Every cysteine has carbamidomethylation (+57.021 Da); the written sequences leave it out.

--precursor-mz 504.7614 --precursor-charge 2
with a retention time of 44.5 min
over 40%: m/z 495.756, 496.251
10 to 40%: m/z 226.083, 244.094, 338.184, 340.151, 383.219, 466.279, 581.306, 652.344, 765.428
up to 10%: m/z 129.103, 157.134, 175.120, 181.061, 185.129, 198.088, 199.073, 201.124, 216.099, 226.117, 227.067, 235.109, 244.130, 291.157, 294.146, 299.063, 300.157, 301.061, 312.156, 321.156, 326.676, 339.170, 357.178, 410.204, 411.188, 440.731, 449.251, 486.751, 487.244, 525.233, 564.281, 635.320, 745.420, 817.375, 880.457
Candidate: QDLADKYR (99%)
Calculated mass: 1007.5036 Da; Precursor mass error: +4.6 ppm; Share of listed intensity explained: 91%; Protein match: E3 ubiquitin-protein ligase RNF135 (RNF135, Q8IUD6); Protein positions: 79-86; Species: Homo sapiens; Measured neutral mass: 1007.508 Da
Fragment ions: 175.120 y1 | 338.184 y2 | 466.279 y3 | 581.306 y4 | 291.157 y4++ | 652.344 y5 | 326.676 y5++ | 765.428 y6 | 383.219 y6++ | 880.457 y7 | 440.731 y7++ | 244.094 b2 | 357.178 b3 | 321.156 y2-NH3 | 449.251 y3-NH3 | 564.281 y4-NH3 | 635.320 y5-NH3 | 226.083 b2-H2O | 227.067 b2-NH3 | 339.170 b3-H2O | 340.151 b3-NH3 | 410.204 b4-H2O | 411.188 b4-NH3 | 525.233 b5-H2O | 817.375 b7-NH3 | 216.099 a2 | 495.756 prec-H2O++ | 496.251 prec-NH3++ | 157.134 int(LA-CO) | 185.129 int(LA) | 244.130 int(DK) | 300.157 int(DLA)

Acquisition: Sample from Homo sapiens. Fragmentation | HCD.